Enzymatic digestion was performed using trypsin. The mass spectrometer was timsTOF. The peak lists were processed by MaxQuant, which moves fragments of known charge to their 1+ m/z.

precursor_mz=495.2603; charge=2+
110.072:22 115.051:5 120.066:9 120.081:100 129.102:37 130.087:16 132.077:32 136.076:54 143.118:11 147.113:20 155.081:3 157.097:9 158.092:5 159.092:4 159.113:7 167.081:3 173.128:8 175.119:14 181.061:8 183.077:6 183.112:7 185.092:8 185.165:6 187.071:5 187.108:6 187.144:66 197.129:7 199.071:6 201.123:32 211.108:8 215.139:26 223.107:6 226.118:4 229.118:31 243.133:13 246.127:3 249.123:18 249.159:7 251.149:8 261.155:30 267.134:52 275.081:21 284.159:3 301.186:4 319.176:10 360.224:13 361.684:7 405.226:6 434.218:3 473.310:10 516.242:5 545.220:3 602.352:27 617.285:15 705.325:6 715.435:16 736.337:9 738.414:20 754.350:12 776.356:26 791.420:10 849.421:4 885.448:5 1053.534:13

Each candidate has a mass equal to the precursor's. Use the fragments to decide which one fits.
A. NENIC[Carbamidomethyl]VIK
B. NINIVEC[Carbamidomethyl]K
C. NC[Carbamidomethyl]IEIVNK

Best fit: C
The b and y ions that match come to 1 for A, 1 for B and 7 for C.

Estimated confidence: 99%
Ion assignments:
| m/z | ion |
|---|---|
| 129.102 | y1-H2O |
| 261.155 | y2 |
| 602.352 | y5 |
| 275.081 | b2 |
| 147.113 | y1 |
| 715.435 | y6 |
| 130.087 | y1-NH3 |
| 360.224 | y3 |
| 473.310 | y4 |